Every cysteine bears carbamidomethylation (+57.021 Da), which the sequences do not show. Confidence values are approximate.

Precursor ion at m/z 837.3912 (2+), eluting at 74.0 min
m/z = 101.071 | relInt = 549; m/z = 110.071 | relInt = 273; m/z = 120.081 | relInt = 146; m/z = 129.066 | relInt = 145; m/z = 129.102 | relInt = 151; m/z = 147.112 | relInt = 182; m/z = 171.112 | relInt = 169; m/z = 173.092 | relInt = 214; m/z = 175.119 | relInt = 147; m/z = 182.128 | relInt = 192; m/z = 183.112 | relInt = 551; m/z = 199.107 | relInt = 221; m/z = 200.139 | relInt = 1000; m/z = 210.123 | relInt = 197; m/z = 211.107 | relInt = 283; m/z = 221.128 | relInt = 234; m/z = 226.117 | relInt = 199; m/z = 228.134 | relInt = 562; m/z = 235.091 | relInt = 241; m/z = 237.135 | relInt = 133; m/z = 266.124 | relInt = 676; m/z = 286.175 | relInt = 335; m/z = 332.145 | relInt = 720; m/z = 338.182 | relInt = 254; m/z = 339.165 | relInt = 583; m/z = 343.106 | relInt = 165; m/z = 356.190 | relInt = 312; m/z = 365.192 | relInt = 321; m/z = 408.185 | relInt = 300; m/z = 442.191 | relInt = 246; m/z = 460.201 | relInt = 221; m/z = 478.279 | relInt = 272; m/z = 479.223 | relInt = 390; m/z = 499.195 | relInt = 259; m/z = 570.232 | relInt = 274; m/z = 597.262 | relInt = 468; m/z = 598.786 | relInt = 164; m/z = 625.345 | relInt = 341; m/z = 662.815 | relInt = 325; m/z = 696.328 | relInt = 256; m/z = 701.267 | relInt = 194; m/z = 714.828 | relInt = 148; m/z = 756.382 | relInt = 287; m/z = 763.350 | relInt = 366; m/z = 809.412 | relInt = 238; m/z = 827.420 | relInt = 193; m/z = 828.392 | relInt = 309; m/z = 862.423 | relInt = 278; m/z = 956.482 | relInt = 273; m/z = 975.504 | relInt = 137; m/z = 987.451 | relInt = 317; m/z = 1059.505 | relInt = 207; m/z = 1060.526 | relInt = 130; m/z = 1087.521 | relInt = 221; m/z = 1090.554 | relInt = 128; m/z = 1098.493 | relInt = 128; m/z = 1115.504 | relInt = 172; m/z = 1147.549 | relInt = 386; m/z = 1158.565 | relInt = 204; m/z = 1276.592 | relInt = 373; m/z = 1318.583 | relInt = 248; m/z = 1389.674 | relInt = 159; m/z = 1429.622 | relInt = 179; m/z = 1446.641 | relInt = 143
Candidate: QVQCAMFIVHQPTD - 99%
Modifications: only the fixed ones
Error: -1.4 ppm
Intensity explained: 65%
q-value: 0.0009
Organism: Marchantia polymorpha
Peak assignments:
m/z 101.071: a1
m/z 110.071: imm(H)
m/z 120.081: imm(F)
m/z 171.112: internal PT-CO
m/z 199.107: internal PT
m/z 200.139: a2
m/z 210.123: b2-H2O
m/z 211.107: b2-NH3
m/z 226.117: internal QP
m/z 228.134: b2
m/z 235.091: y2
m/z 237.135: internal VH
m/z 266.124: internal HQ
m/z 332.145: y3
m/z 338.182: b3-H2O
m/z 339.165: b3-NH3
m/z 356.190: b3
m/z 365.192: internal VHQ
m/z 442.191: y4-H2O
m/z 460.201: y4
m/z 478.279: internal IVHQ
m/z 499.195: b4-NH3
m/z 570.232: b5-NH3
m/z 597.262: y5
m/z 598.786: b10-H2O++
m/z 662.815: b11-H2O++
m/z 696.328: y6
m/z 701.267: b6-NH3
m/z 714.828: y12-H2O++
m/z 809.412: y7
m/z 828.392: precursor-H2O++
m/z 956.482: y8
m/z 1059.505: b9-H2O
m/z 1087.521: y9
m/z 1158.565: y10
m/z 1318.583: y11
m/z 1429.622: y12-NH3
m/z 1446.641: y12

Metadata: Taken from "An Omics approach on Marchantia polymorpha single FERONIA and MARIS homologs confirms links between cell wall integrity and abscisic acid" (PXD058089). Source organism: Marchantia polymorpha. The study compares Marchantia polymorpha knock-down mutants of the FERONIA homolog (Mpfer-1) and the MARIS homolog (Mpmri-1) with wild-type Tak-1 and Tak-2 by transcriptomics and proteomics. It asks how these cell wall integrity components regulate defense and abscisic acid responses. Sample conditions: run type: fraction series; material: thallus with rhizoids; pooled conditions: Tak-1, Tak-2, Mpfer-1, Mpmri-1; extract: strong cation exchange fractionation; fraction: SCX fraction 5. Digest: trypsin. Data were collected with HCD fragmentation on Q Exactive Plus.